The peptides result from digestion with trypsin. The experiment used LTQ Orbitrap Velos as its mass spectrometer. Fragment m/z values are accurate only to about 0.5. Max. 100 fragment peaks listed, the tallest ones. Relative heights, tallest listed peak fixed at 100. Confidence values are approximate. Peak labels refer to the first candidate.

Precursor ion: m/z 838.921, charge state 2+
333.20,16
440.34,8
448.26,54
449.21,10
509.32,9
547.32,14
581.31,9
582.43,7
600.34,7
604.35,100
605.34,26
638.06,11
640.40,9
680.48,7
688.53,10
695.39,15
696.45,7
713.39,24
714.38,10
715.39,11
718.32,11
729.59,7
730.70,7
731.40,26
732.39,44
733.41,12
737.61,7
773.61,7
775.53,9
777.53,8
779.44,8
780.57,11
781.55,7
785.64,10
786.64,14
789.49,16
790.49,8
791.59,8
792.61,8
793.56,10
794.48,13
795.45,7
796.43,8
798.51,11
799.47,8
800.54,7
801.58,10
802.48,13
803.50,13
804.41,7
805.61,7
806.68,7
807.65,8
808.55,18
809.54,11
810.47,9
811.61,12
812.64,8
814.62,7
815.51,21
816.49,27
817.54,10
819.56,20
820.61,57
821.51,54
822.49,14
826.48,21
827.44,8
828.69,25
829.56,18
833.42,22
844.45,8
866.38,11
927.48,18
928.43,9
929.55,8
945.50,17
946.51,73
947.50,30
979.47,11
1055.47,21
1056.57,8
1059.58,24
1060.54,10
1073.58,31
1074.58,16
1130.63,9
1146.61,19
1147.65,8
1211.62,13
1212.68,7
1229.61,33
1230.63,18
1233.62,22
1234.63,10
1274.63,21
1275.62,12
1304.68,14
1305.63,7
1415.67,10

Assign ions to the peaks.
333.20 (y(3)), 448.26 (y(4)), 547.32 (y(5)), 604.35 (y(6)), 732.39 (y(7)), 833.42 (y(8)), 946.51 (y(9)), 1059.58 (y(10)), 1146.61 (y(11)), 1233.62 (y(12)), 1304.68 (y(13)), 803.50 (y(16)(2+)), 731.40 (b(8)), 844.45 (b(9)), 945.50 (b(10)), 1073.58 (b(11)), 1130.63 (b(12)), 1229.61 (b(13)), 1415.67 (b(15)), 715.39 (y(7)-NH3), 600.34 (b(7)-H2O), 713.39 (b(8)-H2O), 826.48 (b(9)-H2O), 927.48 (b(10)-H2O), 1055.47 (b(11)-H2O), 1211.62 (b(13)-H2O), 816.49 (a(9) or y(8)-NH3), 449.21 (y(4) isotope), 605.34 (y(6) isotope), 733.41 (y(7) isotope), 928.43 (b(10)-H2O isotope), 947.50 (y(9) isotope), 1060.54 (y(10) isotope), 1074.58 (b(11) isotope), 1147.65 (y(11) isotope), 1230.63 (b(13) isotope), 1234.63 (y(12) isotope), 1305.63 (y(13) isotope)

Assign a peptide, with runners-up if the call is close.
ADSVASSLITQGVDASR [0.99]